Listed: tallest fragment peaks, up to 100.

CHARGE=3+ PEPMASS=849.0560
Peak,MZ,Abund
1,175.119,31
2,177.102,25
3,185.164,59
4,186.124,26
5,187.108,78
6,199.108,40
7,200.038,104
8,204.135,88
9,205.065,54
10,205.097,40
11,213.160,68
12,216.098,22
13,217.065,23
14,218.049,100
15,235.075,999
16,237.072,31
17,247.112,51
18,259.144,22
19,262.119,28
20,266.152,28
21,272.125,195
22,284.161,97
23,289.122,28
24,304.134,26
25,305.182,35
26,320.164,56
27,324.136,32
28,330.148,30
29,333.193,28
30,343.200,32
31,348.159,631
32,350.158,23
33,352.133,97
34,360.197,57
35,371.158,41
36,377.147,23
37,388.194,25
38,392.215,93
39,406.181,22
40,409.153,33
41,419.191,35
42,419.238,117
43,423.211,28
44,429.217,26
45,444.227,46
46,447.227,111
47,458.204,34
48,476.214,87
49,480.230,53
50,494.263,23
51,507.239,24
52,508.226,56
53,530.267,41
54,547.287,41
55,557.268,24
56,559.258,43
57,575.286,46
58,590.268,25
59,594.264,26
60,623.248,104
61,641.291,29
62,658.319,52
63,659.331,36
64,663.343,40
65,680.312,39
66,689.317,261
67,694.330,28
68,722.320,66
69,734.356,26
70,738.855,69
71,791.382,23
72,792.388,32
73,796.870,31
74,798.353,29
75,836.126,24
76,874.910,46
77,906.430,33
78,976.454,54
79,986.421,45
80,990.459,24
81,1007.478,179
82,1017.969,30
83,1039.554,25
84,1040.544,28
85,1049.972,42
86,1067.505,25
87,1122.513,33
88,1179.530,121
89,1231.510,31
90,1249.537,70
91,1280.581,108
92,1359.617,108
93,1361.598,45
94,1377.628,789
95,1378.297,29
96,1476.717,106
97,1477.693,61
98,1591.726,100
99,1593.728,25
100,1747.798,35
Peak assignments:
- y2, 204.14
- y3, 305.18
- y4, 392.22
- y5, 507.24
- y6, 663.34
- y7, 792.39
- y8, 906.43
- y9, 1007.48
- y10, 1122.51
- y11, 1179.53
- y11^2+, 590.27
- y12, 1280.58
- y13, 1377.63
- y13^2+, 689.32
- y14^2+, 738.86
- y15, 1591.73
- y19^2+, 976.45
- y20^2+, 1049.97
- b2, 235.08
- b3, 348.16
- b4, 447.23
- b5, 594.26
- b7, 798.35
- y2-H2O, 186.12
- y2-NH3, 187.11
- y9-NH3, 990.46
- y13-H2O, 1359.62
- y13-H2O^2+, 680.31
- y20-CH4SO^2+, 1017.97
- b2-H2O, 217.07
- b3-CH4SO, 284.16
- b3-H2O, 330.15
- b4-H2O, 429.22
- b5-CH4SO, 530.27
- b7-CH4SO, 734.36
- b8-CH4SO, 791.38
- a3, 320.16
- int(GF-CO), 177.10
- int(LV-CO), 185.16
- int(PT), 199.11
- int(M[Oxidation]G), 205.07
- int(GF), 205.10
- int(LV), 213.16
- int(TN), 216.10
- int(VM[Oxidation]), 247.11
- int(GFG), 262.12
- int(GVD), 272.13
- int(VM[Oxidation]G), 304.13
- int(M[Oxidation]GF), 352.13
- int(M[Oxidation]LV), 360.20
- int(PTGD), 371.16
- int(M[Oxidation]GFG), 409.15
- int(FGVD), 419.19
Leading candidate: SM[Oxidation]LVM[Oxidation]GFGVDVPTGDTNERDSTGK
Confidence: 99%
Mods: oxidation on M2 and oxidation on M5
Theoretical neutral mass: 2544.1472 Da
Cleavages seen: 19 of 23
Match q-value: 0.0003
Source protein: Transporter (NITMOv2_1616, A0A0K2GAS0)
Location: 163-186
Neutral mass: 2544.146 Da

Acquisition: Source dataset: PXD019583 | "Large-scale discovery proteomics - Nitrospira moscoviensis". The sample was taken from Nitrospira moscoviensis. Experimental condition: strain: M-1; genome: NZ_CP011801.1; material: cells; medium: NOB mineral salts medium with nitrite; setting: membrane bioreactor, steady state; extract: membrane protein fraction (DDM solubilised). For digestion, trypsin was used. What were the spectra measured on? Q Exactive.